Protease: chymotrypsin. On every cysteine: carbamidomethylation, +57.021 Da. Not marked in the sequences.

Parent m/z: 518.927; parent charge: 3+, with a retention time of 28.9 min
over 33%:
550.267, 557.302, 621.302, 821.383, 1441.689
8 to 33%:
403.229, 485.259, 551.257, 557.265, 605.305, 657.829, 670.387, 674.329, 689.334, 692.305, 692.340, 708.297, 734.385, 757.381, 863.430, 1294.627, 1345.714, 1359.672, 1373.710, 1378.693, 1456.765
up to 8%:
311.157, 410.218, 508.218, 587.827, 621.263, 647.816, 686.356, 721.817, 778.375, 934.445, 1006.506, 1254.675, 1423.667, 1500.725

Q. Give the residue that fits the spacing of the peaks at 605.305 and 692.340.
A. Observed difference: 87.035. Matching residue: serine (S). Residue mass: 87.032.

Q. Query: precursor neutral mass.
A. 1553.759 Da = 3 × (m/z − 1.00728).

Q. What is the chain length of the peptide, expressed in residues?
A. Residues: 13.

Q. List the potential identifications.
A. IM[Oxidation]RSTSEIAM[Oxidation]DRL (confidence 99%)

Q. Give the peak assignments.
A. 311.16 [y(5)++] | 403.23 [y(3)] | 550.27 [y(4)] | 557.30 [y(5)-CH4SO] | 605.31 [b(5)] | 621.30 [y(5)] | 647.82 [y(11)++] | 670.39 [y(6)-CH4SO] | 674.33 [b(6)-H2O] | 692.34 [b(6)] | 734.39 [y(6)] | 757.38 [b(7)-CH4SO] | 821.38 [b(7)] | 863.43 [y(7)] | 1294.63 [y(11)] | 1359.67 [b(12)-CH4SO] | 1423.67 [b(12)] | 1441.69 [y(12)]